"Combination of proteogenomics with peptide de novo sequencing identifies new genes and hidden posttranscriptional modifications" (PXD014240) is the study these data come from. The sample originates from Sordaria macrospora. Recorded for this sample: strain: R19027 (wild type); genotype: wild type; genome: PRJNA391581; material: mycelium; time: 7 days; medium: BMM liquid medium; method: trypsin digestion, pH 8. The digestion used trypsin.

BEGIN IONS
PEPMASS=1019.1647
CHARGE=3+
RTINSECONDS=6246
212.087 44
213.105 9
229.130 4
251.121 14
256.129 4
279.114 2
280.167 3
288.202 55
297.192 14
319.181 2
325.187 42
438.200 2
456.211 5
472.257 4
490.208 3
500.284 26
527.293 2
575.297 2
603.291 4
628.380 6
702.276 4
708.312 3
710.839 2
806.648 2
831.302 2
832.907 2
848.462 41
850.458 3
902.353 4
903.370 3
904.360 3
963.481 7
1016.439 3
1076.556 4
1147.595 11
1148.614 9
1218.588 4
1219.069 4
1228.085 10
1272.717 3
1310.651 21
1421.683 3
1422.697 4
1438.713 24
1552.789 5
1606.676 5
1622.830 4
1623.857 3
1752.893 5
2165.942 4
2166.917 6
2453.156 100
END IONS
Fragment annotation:
251.12	a2
256.13	int(PSA)
279.11	b2
288.20	y2
325.19	int(PNI)
490.21	b4
500.28	y4
575.30	a5
603.29	b5
628.38	y5
848.46	y7
963.48	y8
1076.56	y9
1147.60	y10
1218.59	y22-NH3(2+)
1310.65	y11
1421.68	y12-NH3
1422.70	y12-NH3 13C
1438.71	y12
1622.83	y14
2453.16	y22
Best candidate: FMPNIPSAAEMDEAIQYALDGYKPDLR [90%]
Formula: C136H207N33O43S2
Matched intensity: 69%
Backbone bonds with an ion: 13 of 26
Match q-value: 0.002
From protein: tRNA ligase (SMACR_07337, A0A8S8ZJL0)
Residues whose order the peaks leave open: F1-M2, P3-N4, P6-E13, A14-I15, G21-Y22, P24-D25, L26-R27